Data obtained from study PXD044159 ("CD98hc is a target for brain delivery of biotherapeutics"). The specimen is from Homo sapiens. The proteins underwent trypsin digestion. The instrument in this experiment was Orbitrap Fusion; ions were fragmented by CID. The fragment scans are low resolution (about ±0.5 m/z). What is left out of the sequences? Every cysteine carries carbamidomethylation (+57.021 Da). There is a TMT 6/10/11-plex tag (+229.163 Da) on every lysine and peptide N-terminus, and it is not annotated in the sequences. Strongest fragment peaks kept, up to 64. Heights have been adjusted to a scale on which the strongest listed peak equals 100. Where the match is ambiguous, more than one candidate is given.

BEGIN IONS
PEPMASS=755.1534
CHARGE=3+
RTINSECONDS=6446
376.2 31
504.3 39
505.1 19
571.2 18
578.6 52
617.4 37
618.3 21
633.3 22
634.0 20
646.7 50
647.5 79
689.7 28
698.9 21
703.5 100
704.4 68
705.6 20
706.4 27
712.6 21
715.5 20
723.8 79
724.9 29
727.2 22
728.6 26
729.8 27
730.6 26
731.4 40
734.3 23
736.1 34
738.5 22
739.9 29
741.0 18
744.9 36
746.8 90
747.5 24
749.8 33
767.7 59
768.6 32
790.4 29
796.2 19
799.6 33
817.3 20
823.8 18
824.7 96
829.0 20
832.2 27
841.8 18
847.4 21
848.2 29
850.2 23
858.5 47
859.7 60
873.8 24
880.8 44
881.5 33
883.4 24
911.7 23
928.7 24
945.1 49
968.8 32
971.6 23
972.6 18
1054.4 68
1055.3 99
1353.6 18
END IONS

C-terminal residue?
Lysine, i.e. K.

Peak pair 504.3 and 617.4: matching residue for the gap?
It works out to 113.1, which fits leucine or isoleucine (L/I) (residue mass 113.1).

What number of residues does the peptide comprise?
Residues: 13.

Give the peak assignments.
376.2	y1
504.3	y2
571.2	b3
578.6	b6++
617.4	y3
646.7	b7++
703.5	b8++
767.7	b9++
823.8	b10++
847.4	y10++
858.5	y5
880.8	b11++
911.7	y11++
928.7	b4
971.6	y6
972.6	y6 M+1

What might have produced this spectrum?
VIEKVQHIQLLQK, probability 0.99

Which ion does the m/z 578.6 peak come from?
m/z 578.6 represents b6++, namely the first 6 residues (VIEKVQ), charge 2+.

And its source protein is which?
Fibrinogen alpha chain (FGA, P02671), residues 145 to 157.